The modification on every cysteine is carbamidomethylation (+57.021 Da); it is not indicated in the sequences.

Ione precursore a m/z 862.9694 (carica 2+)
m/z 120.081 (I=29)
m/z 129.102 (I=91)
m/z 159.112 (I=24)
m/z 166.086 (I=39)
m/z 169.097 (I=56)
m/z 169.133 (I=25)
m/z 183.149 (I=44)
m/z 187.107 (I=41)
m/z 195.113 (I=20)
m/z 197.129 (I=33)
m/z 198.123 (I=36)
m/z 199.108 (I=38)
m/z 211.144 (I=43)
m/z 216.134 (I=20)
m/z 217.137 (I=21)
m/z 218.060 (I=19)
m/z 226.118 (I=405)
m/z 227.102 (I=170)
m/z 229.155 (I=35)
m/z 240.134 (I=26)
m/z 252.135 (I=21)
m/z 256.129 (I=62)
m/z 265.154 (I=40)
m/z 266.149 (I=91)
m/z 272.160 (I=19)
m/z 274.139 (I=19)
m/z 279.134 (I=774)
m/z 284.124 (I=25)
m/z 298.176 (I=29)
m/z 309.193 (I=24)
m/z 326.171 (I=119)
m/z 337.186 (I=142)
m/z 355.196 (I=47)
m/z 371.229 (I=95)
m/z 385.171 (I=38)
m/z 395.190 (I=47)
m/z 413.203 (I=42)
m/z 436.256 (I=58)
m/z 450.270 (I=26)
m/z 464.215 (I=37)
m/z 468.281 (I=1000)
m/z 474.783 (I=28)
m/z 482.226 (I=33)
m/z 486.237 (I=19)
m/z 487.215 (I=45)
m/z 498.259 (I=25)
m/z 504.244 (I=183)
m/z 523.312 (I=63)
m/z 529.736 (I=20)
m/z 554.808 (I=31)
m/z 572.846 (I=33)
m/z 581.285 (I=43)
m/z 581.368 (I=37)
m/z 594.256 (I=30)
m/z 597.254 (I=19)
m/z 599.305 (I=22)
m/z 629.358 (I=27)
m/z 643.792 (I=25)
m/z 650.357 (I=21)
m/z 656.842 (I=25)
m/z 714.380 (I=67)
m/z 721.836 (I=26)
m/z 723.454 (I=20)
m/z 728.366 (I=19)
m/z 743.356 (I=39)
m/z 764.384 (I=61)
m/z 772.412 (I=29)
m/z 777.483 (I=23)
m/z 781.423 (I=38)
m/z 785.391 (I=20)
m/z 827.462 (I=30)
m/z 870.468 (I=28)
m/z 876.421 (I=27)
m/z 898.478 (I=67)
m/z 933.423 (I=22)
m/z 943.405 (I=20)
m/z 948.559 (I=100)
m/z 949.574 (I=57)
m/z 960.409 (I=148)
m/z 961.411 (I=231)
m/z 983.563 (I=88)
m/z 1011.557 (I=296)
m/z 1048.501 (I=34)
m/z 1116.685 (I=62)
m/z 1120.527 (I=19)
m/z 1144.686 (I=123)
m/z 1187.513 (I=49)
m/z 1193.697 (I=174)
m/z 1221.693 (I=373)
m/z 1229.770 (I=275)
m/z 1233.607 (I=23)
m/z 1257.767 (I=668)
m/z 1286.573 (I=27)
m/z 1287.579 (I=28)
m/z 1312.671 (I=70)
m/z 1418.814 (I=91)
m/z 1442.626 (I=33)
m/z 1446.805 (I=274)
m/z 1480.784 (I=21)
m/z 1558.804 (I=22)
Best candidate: GGRELSQGLLPLPQPY (fairly high)
Modifications: none
Chemical formula: C78H125N21O23
Theoretical neutral mass: 1723.9257 Da
Precursor mass error: -0.9 ppm
Matched intensity: 31%
Species: Homo sapiens
Neutral mass: 1723.924 Da
Matched peaks: {"y2": 279.134, "PLPQ internal": 436.256, "y4-H2O": 486.237, "y4-NH3": 487.215, "y4": 504.244, "b11²⁺": 554.808, "y6": 714.380, "b7": 728.366, "b8": 785.391, "y7": 827.462, "b9": 898.478, "a10": 983.563, "b10": 1011.557, "a12": 1193.697, "b12": 1221.693, "a14": 1418.814, "b14": 1446.805}

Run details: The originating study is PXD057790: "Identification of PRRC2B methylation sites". The sample was obtained from Homo sapiens. Enzyme: chymotrypsin. The peptide ions were fragmented by HCD; the mass spectrometer was Q Exactive.